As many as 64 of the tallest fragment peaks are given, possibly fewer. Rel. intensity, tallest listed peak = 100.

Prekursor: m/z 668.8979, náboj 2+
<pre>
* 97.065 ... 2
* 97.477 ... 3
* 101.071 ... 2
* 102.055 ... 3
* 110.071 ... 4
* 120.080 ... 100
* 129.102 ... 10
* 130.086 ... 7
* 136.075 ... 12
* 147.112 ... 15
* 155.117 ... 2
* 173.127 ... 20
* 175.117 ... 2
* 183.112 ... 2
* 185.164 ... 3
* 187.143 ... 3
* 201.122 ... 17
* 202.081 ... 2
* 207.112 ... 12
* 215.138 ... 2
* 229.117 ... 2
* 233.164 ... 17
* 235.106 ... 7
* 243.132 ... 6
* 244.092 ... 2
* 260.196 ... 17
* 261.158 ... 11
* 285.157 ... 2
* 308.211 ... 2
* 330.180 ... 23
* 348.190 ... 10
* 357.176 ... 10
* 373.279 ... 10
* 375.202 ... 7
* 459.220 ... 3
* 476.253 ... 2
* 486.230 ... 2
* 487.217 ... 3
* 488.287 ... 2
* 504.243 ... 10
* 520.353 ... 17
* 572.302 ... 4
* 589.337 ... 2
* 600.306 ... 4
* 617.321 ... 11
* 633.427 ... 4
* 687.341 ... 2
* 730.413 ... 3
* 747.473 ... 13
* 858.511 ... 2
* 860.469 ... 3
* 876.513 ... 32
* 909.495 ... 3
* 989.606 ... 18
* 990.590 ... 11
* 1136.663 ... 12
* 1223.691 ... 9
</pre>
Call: LSFLENIFILK, 99%
Elemental formula: C66H105N13O16 | Precursor error: +0.8 ppm | Explained intensity: 83% | Bonds covered: 10 of 10 | Protein: Cell division control protein 4 (CDC4, P07834) | Location: 353-363 | Species: Saccharomyces cerevisiae | Residues whose order the peaks leave open: none
Identified fragments:
  147.112 y1
  260.196 y2
  373.279 y3
  520.353 y4
  633.427 y5
  747.473 y6
  876.513 y7
  989.606 y8
  1136.663 y9
  1223.691 y10
  201.122 b2
  348.190 b3
  129.102 y1-H2O
  130.086 y1-NH3
  858.511 y7-H2O
  183.112 b2-H2O
  330.180 b3-H2O
  572.302 b5-H2O
  173.127 a2
  207.112 internal SF-CO
  215.138 internal LE-CO
  233.164 internal FL-CO
  235.106 internal SF
  243.132 internal LE
  244.092 internal EN
  261.158 internal FL
  357.176 internal LEN
  375.202 internal NIF
  488.287 internal NIFI
  504.243 internal FLEN
  102.055 imm(E)
  120.080 imm(F)

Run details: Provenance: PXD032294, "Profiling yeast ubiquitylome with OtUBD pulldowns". Organism of origin: Saccharomyces cerevisiae. Experimental condition: material: whole cell lysate, affinity pulldown eluate; medium: YPD; time: mid-exponential phase. Proteins were digested with trypsin. Acquired on Q Exactive.